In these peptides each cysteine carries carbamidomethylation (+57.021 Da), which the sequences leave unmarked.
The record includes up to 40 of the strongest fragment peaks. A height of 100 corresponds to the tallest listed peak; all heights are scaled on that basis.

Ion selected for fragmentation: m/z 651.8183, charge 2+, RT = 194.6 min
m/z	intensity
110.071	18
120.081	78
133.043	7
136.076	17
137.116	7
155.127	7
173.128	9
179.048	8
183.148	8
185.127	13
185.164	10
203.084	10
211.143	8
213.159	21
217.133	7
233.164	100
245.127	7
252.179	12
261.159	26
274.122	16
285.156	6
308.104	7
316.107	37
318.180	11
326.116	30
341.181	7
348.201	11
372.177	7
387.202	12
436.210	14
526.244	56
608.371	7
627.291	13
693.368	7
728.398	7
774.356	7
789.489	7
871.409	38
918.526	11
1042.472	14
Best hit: FIGNPFTPLHC (99%)
Backbone bonds with an ion: 8 of 10
Protein: Serine/threonine-protein phosphatase 6 regulatory ankyrin repeat subunit B (ANKRD44, Q8N8A2)
Location: 800-810
Annotation: 179.048 -> y1 +C, 316.107 -> y2 +H, 526.244 -> y4 +PL, 627.291 -> y5 +T, 774.356 -> y6 +F, 871.409 -> y7 +P, 436.210 -> y7++, 1042.472 -> y9 +GN, 261.159 -> b2 +FI, 318.180 -> b3 +G, 233.164 -> a2, 183.148 -> PL-CO internal, 211.143 -> PL internal, 217.133 -> PF-CO internal, 245.127 -> PF internal, 285.156 -> IGN internal, 348.201 -> PLH internal, 693.368 -> PFTPLH internal, 110.071 -> imm. H, 120.081 -> imm. F, 133.043 -> imm. C(cam)

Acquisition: The analysed material came from Homo sapiens. Conditions of this sample: material: formalin-fixed paraffin-embedded tumor tissue; clinical group: diffuse large B-cell lymphoma; mixed: patient tumor and super-SILAC cell line standard; extract: tryptic peptides, strong anion exchange fractionation. Spectra were acquired by HCD fragmentation.